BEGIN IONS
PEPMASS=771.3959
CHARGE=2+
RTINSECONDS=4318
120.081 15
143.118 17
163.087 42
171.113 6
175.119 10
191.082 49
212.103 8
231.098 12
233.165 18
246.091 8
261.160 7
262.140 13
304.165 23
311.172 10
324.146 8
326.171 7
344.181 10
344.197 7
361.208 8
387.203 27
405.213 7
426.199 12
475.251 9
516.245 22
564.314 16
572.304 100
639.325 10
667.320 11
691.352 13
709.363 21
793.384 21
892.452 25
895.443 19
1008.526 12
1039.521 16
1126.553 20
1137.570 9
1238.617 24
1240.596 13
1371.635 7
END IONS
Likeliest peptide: [Carbamyl]-FITEIWHPNVDK
Est. probability: 90%
Not ruled out: n/a
Modifications: carbamylation on the N-terminus | Monoisotopic mass: 1540.7674 Da | Precursor error: +6.4 ppm | Backbone bonds with an ion: 10 of 11 | From protein: Ubiquitin-conjugating enzyme E2 G1 (UBE2G1, P62253) | Position in protein: 74-85 | Organism: Homo sapiens | Neutral mass: 1540.777 Da | Order not fixed by the main ion series: D11-K12
Fragment annotation: 572.304 y(5)+, 191.082 b(1)+, 163.087 a(1)+, 387.203 b(3)-H2O+, 1238.617 y(10)+, 304.165 b(2)+, 516.245 b(4)-H2O+, 709.363 y(6)+, 895.443 y(7)+, 120.081 F immonium, 691.352 y(6)-H2O+, 262.140 y(2)+, 426.199 PNVD internal, 231.098 TE internal, 1008.526 y(8)+, 344.181 y(3)-NH3+, 311.172 PNV internal, 475.251 y(4)+, 1137.570 y(9)+, 212.103 PN internal, 324.146 WH internal, 361.208 y(3)+, 405.213 b(3)+

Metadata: Source organism: Homo sapiens. The sample: clinical group: histologically normal; time: adult; material: CD4+ T cells; extract: basic reversed-phase peptide fractionation; method: basic reversed-phase fractionation, LTQ Orbitrap Elite; fraction: 13. The protease here was trypsin. The experiment used HCD for fragmentation.